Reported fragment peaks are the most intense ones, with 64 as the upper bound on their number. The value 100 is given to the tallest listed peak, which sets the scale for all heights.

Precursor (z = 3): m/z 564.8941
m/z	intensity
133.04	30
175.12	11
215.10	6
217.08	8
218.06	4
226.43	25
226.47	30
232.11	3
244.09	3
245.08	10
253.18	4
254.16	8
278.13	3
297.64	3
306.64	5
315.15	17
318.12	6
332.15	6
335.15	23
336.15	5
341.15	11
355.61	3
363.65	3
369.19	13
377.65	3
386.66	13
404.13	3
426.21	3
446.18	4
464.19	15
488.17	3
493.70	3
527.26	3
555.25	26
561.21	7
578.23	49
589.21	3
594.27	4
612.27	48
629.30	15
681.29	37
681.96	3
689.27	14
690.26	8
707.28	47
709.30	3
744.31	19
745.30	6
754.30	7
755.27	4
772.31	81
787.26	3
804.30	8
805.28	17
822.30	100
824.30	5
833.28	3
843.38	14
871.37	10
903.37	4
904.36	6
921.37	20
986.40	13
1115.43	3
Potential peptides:
#1 RPDGEGC(cam)VDENEC(cam)R: confident
Intensity explained: 79%
Cleavages seen: 12 of 13
Protein match: Fibrillin-2 (FBN2, P35556)
Annotation: {"imm(C(cam))": 133.04, "y1": 175.12, "int(VD)": 215.10, "int(DE-CO)": 217.08, "int(GC(cam))": 218.06, "int(EN)": 244.09, "int(DE)": 245.08, "b2": 254.16, "b5(2+)": 278.13, "b6-H2O(2+)": 297.64, "b6(2+)": 306.64, "y2-NH3": 318.12, "y2": 335.15, "b3": 369.19, "b7-H2O(2+)": 377.65, "b7(2+)": 386.66, "int(NEC(cam))": 404.13, "b4": 426.21, "y3-H2O": 446.18, "y3": 464.19, "int(DENE)": 488.17, "b9(2+)": 493.70, "b5": 555.25, "y4-NH3": 561.21, "y4": 578.23, "b6-H2O": 594.27, "b6": 612.27, "y5-H2O": 689.27, "y5-NH3": 690.26, "y5": 707.28, "a7": 744.31, "b7-H2O": 754.30, "b7-NH3": 755.27, "b7": 772.31, "y6-H2O": 804.30, "y6-NH3": 805.28, "y6": 822.30, "a8": 843.38, "b8": 871.37, "y7-H2O": 903.37, "y7-NH3": 904.36, "y7": 921.37, "b9": 986.40, "b10": 1115.43}

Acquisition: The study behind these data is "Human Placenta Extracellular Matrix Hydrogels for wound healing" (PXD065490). Taxonomy: Homo sapiens. Conditions of this sample: material: decellularized placental extracellular matrix. Enzyme: trypsin. The experiment used Orbitrap Exploris 480 as its mass spectrometer.